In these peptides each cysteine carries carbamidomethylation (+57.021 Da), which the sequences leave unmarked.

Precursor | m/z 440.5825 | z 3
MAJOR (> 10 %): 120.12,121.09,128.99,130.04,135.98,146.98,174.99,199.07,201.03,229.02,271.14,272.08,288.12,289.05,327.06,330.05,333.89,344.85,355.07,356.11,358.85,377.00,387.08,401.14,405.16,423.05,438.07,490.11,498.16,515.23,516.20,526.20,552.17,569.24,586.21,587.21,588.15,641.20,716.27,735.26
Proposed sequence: EKDLTFANILR, high, 99%
Chemical formula: C59H98N16O18
Calculated monoisotopic mass: 1318.7245 Da
Precursor mass error: +0.9 ppm
Cleavages seen: 5 of 10
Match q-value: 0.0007
From protein: Type II secretion system protein E (Tery_1748, Q114R6)
Protein positions: 472-482
Taxon: Trichodesmium erythraeum
Residues whose order the peaks leave open: E1-F6
Ion assignments: y4 (515.23); y1 (174.99); y5 (586.21); y3 (401.14); y2 (288.12); immonium F (120.12); b3-18 (355.07); b6-18 or y6-17 (716.27); y3^2 (201.03)

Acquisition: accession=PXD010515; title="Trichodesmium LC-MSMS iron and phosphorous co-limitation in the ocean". The biological source of the sample is Trichodesmium erythraeum IMS101. Sample details: strain: IMS101. The peptides result from digestion with trypsin. Run on Orbitrap Fusion. Expect fragment mass errors of up to 0.5 m/z.